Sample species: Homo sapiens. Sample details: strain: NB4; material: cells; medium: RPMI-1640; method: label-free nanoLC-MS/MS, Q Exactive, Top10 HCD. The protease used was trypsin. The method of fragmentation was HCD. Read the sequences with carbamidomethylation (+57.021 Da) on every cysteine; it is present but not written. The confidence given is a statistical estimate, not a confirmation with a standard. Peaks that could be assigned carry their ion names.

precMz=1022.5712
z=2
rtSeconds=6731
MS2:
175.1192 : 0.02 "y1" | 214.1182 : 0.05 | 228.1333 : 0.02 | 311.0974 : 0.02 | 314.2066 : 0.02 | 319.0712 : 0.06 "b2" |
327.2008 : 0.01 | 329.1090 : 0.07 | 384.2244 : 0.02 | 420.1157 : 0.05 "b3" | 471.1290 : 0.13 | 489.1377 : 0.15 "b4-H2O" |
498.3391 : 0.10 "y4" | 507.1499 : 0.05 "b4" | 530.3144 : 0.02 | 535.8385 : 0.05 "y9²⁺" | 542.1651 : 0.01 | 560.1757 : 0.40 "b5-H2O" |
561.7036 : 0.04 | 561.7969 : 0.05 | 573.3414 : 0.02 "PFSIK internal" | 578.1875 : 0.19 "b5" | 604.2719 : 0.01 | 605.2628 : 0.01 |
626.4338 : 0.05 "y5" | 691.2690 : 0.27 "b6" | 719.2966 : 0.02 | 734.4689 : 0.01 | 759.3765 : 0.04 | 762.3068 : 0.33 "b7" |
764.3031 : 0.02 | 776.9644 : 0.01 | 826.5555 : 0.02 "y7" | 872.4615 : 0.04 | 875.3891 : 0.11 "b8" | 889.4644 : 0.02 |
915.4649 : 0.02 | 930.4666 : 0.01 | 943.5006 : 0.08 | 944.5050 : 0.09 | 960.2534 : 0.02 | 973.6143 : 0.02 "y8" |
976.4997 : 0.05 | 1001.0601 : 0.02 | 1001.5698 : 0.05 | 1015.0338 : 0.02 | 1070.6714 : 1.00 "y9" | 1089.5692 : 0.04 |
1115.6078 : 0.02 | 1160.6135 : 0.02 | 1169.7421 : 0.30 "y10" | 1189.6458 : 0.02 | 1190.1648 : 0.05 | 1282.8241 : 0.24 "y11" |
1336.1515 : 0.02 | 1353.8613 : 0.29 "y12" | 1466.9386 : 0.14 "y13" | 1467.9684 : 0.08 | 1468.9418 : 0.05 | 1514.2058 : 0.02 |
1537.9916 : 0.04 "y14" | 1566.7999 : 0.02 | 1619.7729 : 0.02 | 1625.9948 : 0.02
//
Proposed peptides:
1) [Carbamyl]-DCTSALALVPFSIKPLLR (confidence 99%)
Modifications: carbamylation on the N-terminus; Chemical formula: C92H154N24O26S; Mass error: +4.5 ppm; Protein: Mitochondrial import receptor subunit TOM34 (TOMM34, Q15785); Position in protein: 73-90; Neutral mass: 2043.128 Da